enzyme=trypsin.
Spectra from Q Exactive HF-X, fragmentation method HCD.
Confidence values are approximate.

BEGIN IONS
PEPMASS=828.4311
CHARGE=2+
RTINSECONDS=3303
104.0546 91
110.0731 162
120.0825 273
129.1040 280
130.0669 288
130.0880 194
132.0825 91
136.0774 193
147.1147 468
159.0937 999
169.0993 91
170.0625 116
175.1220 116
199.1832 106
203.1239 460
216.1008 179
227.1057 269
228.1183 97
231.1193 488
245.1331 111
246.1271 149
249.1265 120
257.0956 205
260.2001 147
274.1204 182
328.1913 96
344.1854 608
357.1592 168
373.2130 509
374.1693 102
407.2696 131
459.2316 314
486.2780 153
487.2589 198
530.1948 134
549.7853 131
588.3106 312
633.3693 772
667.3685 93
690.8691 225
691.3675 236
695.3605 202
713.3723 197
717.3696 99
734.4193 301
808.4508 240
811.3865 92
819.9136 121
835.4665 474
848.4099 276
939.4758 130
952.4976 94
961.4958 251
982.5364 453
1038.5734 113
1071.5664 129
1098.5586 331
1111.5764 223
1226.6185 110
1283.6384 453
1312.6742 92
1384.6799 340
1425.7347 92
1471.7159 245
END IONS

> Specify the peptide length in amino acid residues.
Peptide length = 14 residues.

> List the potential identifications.
MVLDVHLMVMNPEK
Confidence: 0.99

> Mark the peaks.
104.0546	immonium M
110.0731	immonium H
129.1040	y1-H2O
130.0880	y1-NH3
147.1147	y1
203.1239	a2
231.1193	b2
328.1913	int(VLD)
373.2130	y3
459.2316	b4
487.2589	y4
549.7853	y9++
667.3685	a6
695.3605	b6
713.3723	y12++
717.3696	y6
808.4508	b7
819.9136	p-NH3++
848.4099	y7
939.4758	b8
961.4958	y8
1038.5734	b9
1098.5586	y9
1283.6384	b11
1312.6742	y11
1425.7347	y12
Further peaks fit a co-eluting peptide: WSTGDEFTTPEFIK (2+, m/z 829.40): y2 260.2001, b2 274.1204, y3 407.2696, y5 633.3693, y6 734.4193, y7 835.4665, y8 982.5364, y9 1111.5764, y12 1384.6799, y13 1471.7159